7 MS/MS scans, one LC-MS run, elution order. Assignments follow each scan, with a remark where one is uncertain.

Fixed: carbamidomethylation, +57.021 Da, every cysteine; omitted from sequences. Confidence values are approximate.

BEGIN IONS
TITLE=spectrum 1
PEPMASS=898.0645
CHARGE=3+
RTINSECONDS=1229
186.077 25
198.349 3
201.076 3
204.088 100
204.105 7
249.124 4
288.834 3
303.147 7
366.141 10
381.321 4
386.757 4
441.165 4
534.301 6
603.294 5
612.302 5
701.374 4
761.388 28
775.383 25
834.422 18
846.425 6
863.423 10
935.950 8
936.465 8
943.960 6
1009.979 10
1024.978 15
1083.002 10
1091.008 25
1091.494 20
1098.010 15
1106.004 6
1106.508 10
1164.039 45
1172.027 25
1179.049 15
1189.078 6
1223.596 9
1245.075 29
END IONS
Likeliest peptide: not identified

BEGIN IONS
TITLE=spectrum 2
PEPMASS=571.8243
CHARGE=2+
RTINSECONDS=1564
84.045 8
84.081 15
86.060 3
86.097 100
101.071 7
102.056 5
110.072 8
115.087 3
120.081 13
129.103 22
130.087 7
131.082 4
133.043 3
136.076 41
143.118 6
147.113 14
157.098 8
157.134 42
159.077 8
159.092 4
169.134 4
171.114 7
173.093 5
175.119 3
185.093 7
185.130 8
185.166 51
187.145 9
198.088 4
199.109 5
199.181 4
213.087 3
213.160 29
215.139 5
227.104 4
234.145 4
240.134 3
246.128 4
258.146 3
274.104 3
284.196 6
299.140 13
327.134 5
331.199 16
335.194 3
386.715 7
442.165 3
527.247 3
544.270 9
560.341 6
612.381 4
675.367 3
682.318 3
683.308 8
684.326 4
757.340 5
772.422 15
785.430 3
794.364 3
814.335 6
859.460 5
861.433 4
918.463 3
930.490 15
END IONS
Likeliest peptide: not identified

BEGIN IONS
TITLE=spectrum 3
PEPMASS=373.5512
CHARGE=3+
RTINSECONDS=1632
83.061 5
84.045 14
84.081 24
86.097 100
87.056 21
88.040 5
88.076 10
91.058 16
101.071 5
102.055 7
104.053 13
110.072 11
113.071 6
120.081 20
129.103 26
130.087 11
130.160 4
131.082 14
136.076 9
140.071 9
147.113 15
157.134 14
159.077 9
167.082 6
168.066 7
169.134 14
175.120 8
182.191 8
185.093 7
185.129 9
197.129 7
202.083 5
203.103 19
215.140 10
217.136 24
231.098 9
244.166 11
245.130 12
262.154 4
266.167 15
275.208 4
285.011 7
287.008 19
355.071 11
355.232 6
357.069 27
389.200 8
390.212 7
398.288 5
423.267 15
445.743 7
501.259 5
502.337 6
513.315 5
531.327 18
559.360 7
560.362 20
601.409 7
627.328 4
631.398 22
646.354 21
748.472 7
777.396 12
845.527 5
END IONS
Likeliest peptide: unassigned

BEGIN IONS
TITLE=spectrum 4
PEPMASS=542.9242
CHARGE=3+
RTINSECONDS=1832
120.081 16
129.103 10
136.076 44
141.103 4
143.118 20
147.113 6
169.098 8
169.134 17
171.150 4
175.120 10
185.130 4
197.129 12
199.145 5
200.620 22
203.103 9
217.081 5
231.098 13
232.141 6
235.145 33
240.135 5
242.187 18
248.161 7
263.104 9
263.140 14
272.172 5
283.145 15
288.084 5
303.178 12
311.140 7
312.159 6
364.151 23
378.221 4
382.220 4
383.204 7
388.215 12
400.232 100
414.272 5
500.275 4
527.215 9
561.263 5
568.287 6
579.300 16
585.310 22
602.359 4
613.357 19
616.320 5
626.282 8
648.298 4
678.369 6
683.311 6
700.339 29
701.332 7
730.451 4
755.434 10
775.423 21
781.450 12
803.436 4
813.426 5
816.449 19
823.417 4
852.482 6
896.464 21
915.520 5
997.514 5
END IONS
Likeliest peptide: no confident match
A peptide near this m/z would explain some peaks: KEEILPAAPVTTETK, charge 3, m/z 542.97; its peaks: y_1 147.113, y_2 248.161, b_4 500.275, y_5 579.300, b_5 613.357, y_6 678.369, y_7 775.423, b_7 781.450, b_8 852.482

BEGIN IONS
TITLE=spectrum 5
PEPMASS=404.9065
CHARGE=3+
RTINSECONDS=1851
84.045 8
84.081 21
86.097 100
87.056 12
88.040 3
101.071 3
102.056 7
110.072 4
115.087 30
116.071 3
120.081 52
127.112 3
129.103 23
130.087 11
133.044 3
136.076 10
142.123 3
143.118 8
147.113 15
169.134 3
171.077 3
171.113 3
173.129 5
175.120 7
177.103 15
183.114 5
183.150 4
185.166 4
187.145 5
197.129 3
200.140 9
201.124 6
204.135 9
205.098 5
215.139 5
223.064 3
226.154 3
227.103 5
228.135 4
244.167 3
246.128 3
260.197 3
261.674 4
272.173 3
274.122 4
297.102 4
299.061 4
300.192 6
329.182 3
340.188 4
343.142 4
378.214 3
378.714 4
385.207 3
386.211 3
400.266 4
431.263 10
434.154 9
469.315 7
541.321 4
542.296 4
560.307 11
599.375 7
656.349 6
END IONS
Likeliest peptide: M(ox)QKPLPELLK
Probability: 60%
Runners-up: none close
Assigned peaks:
imm E-H2O 84.045
imm K-NH3 84.081
imm L/I 86.097
imm Q 101.071
imm E 102.056
y_1-H2O 129.103
y_1-NH3 130.087
y_1 147.113
y_3++ 187.145
y_2 260.197
y_5++ 300.192
int(LPE) 340.188
y_5 599.375

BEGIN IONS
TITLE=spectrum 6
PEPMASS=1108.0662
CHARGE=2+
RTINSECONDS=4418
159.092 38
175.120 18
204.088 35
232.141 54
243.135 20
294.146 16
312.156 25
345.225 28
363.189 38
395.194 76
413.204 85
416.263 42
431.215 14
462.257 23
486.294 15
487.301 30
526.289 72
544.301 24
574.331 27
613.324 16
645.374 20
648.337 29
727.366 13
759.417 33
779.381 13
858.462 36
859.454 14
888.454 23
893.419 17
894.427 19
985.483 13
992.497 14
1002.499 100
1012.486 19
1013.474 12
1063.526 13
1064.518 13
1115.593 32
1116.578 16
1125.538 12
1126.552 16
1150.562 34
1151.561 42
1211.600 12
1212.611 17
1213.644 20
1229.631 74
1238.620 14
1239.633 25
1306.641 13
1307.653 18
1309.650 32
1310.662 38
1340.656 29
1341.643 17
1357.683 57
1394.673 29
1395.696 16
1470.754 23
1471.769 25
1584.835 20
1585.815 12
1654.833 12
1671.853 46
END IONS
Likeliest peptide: unidentified
A peptide near this m/z would explain some peaks: LIHSGGPYGENLAWGSGDLSGVSAVNMWVSEK, charge 3, m/z 1106.53; its peaks: y_3 363.189, y_4 462.257, y_5 648.337, y_6 779.381, y_7 893.419, y_9 1063.526, b_11 1125.538, y_10 1150.562, b_12 1238.620, y_12 1306.641, b_13 1309.650

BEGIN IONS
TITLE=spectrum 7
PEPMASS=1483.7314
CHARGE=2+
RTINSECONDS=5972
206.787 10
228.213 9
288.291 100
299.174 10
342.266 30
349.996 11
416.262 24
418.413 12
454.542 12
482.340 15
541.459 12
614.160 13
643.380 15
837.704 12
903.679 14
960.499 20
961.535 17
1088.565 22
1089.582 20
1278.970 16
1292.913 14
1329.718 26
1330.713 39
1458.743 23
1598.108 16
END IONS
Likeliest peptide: no confident match

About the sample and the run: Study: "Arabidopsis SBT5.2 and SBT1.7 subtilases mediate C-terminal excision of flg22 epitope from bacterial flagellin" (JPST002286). Sample conditions: organism: Arabidopsis thaliana; strain: Columbia; material: submerged culture medium; genotype: wild type; medium: B5 liquid medium with 1% sucrose; extract: Lys-C/trypsin digest. Digestion enzyme: trypsin. Measured on Q Exactive (HCD).